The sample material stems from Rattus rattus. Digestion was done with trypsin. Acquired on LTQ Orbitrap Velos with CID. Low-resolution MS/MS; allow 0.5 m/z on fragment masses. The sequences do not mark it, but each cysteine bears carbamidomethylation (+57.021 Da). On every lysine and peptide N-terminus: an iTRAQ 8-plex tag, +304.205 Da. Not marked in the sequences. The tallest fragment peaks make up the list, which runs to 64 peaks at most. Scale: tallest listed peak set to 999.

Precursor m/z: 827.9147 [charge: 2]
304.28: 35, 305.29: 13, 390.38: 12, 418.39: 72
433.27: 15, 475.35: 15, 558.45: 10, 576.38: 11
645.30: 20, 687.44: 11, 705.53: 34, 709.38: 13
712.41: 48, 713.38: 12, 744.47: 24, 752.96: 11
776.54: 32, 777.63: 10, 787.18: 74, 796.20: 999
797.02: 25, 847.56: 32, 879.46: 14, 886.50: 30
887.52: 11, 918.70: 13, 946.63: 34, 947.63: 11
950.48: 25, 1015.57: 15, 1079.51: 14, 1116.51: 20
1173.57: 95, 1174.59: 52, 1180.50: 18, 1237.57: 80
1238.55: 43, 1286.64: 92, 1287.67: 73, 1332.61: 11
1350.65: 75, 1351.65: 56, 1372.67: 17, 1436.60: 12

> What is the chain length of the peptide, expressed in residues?
Number of residues: 12.

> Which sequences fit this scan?
LGTEAAVM(ox)EEER 0.99

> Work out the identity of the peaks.
y2 304.28 | a1 390.38 | b1 418.39 | y3 433.27 | b2 475.35 | b3-18 558.45 | b4-18 687.44 | b4 705.53 | y5 709.38 | b5 776.54 | b5 13C 777.63 | b6 847.56 | b7 946.63 | b7 13C 947.63 | y8 950.48 | y11 1237.57 | y11 13C 1238.55